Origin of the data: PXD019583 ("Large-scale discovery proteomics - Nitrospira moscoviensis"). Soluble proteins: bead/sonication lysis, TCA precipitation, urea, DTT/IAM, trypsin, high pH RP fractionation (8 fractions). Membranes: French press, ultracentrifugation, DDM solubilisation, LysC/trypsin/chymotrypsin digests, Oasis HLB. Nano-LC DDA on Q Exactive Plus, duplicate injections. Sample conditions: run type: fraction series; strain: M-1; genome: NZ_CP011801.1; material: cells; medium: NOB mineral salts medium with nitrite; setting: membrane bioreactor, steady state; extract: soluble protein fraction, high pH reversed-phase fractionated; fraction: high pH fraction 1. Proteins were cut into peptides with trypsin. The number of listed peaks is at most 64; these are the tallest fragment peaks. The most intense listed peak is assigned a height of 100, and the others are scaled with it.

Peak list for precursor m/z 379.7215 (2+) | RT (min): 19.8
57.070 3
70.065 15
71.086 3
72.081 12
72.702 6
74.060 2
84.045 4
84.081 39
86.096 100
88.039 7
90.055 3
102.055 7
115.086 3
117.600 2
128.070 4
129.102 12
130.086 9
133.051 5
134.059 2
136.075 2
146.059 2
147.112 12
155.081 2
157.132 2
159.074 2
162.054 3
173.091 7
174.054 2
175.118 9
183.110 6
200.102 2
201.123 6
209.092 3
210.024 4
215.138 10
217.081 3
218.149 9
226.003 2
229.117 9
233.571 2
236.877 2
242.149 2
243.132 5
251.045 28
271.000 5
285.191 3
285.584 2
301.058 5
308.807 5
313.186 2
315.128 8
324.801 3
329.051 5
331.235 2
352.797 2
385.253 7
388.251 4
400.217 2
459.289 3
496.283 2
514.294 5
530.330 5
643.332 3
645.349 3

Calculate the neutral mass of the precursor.
757.428 Da, obtained as 2 × (m/z − 1.00728).

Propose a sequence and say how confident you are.
LDAAGIAK
Conf.: very strong

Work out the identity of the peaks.
L/I immonium = 86.10, K-NH3 immonium = 84.08, y1-H2O = 129.10, y1 = 147.11, y2 = 218.15, b2 = 229.12, y1-NH3 = 130.09, int. DAAG = 315.13, D immonium = 88.04, a2 = 201.12, y6 = 530.33, y4 = 388.25, y7 = 645.35, y5 = 459.29, int. AAGI = 313.19, int. AGI = 242.15, int. AAG = 200.10, y3 = 331.24